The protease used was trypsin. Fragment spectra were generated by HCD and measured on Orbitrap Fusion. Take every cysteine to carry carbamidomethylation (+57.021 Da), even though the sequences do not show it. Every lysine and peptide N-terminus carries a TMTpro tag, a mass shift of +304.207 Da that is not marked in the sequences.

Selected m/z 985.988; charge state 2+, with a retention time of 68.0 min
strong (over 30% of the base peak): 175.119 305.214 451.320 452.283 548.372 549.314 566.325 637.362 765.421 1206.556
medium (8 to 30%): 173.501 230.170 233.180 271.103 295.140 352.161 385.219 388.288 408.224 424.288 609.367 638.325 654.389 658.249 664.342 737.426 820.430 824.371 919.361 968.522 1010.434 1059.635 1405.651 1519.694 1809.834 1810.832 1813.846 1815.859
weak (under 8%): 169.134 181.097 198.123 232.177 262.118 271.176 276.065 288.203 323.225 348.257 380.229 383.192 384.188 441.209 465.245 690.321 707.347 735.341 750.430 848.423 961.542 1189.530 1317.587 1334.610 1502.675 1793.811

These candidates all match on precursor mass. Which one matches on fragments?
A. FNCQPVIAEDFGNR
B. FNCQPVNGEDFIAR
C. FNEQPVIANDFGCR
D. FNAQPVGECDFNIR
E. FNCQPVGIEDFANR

(D)

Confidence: 0.99
Fragment annotation: [(175.119, "y(1)"), (262.118, "internal FN"), (271.176, "y(2)-17"), (276.065, "internal CD"), (288.203, "y(2)"), (305.214, "whole tag"), (383.192, "internal PVGE"), (385.219, "y(3)-17"), (424.288, "a(1)"), (452.283, "b(1)"), (549.314, "y(4)"), (566.325, "b(2)"), (609.367, "a(3)"), (637.362, "b(3)"), (658.249, "internal PVGECD"), (664.342, "y(5)"), (737.426, "a(4)"), (765.421, "b(4)"), (824.371, "y(6)"), (961.542, "b(6)"), (1010.434, "y(8)"), (1189.530, "y(10)-17"), (1206.556, "y(10)"), (1317.587, "y(11)-17"), (1334.610, "y(11)"), (1405.651, "y(12)"), (1502.675, "y(13)-17"), (1519.694, "y(13)")]